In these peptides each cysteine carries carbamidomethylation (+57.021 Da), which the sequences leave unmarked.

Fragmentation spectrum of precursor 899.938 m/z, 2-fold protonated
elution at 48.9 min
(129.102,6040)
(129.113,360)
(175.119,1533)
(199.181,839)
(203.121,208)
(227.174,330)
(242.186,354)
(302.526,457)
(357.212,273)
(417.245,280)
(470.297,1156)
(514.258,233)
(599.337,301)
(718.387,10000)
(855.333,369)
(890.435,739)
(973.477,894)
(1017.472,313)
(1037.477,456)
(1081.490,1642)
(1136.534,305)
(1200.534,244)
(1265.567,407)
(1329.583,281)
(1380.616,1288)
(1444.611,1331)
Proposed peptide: ILKDEYM(ox)GDPGFLER
Confidence: secure
Modified residues: oxidation on M7
Formula: C80H123N19O26S
Monoisotopic mass: 1797.8607 Da
Matched intensity: 70%
Bond coverage: 9 of 14
Measured neutral mass: 1797.861 Da
Ion assignments:
mz,ion
718.387,y6+
1081.490,b9+
175.119,y1+
1444.611,y12+
470.297,b4+
973.477,y9-CH4SO+
199.181,a2+
890.435,y8+
1037.477,y9+
129.113,imm R
242.186,internal LK
227.174,b2+
1136.534,y10-CH4SO+
599.337,b5+
1329.583,y11+
417.245,y3+
357.212,internal LKD
1200.534,y10+

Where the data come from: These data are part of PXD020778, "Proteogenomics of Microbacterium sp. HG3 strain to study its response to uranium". Taxonomy: Microbacterium sp. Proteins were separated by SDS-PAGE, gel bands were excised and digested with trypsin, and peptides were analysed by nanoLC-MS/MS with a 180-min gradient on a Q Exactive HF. Sample details: strain: HG3. Enzyme used for proteolysis: trypsin. The experiment used Q Exactive HF as its mass spectrometer.